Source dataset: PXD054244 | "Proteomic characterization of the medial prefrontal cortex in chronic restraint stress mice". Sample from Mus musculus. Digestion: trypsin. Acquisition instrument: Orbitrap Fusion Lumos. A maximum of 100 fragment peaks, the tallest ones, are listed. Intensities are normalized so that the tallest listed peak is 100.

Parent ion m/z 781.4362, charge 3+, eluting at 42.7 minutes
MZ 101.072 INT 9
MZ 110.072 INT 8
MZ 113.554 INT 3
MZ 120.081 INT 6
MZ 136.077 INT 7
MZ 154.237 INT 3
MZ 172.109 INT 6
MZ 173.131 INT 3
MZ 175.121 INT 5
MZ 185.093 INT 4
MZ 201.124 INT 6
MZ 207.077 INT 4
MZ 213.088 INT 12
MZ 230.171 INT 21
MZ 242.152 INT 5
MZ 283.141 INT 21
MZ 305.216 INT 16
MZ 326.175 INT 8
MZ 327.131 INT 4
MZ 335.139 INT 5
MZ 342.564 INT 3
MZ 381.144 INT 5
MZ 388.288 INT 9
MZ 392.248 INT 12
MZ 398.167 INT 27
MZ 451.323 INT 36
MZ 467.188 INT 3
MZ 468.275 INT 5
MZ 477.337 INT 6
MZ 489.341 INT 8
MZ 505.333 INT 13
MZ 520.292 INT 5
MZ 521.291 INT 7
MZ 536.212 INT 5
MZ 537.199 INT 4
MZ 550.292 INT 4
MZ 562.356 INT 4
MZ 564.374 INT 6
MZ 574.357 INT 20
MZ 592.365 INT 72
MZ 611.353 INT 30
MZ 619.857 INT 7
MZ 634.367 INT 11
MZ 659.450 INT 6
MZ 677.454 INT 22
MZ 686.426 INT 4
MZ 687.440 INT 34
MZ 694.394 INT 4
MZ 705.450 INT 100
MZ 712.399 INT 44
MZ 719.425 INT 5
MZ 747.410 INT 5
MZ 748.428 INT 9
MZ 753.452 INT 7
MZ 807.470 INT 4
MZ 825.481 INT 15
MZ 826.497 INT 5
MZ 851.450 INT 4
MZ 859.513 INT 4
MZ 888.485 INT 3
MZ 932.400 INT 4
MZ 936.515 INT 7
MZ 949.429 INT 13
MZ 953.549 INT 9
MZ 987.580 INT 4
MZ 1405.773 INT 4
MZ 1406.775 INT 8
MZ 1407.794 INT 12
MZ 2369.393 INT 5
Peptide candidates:
* [TMTpro]-SISIPGQDSSLQLTC[Carbamidomethyl]K[TMTpro] (confidence 0.99)
Mods: a TMTpro tag on the N-terminus, carbamidomethylation on C15 and a TMTpro tag on K16
Monoisotopic mass: 2341.2808 Da
Mass error: +2.5 ppm
Bonds covered: 10 of 15
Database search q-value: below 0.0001
Protein match: Early estrogen-induced gene 1 protein (Eeig1, Q78T81)
Protein's organism: Mus musculus
Neutral mass: 2341.287 Da
Order not fixed by the main ion series: P5-Q7, D8-L11
Matched peaks: 705.450: b4; 592.365: b3; 712.399: y3; 451.323: y1; 687.440: b4-H2O; 611.353: y2; 398.167: internal-PGQD; 677.454: a4; 283.141: internal-PGQ; 574.357: b3-H2O; 305.216: intact tag; 825.481: y4; 505.333: b2; 392.248: b1; 101.072: Imm-Q; 953.549: y5; 936.515: y5-NH3; 477.337: a2; 564.374: a3; 201.124: internal-IS; 242.152: internal-LQ; 468.275: y5-H2O²⁺; 694.394: y3-H2O; 987.580: b7; 807.470: y4-H2O; 173.131: internal-IS-CO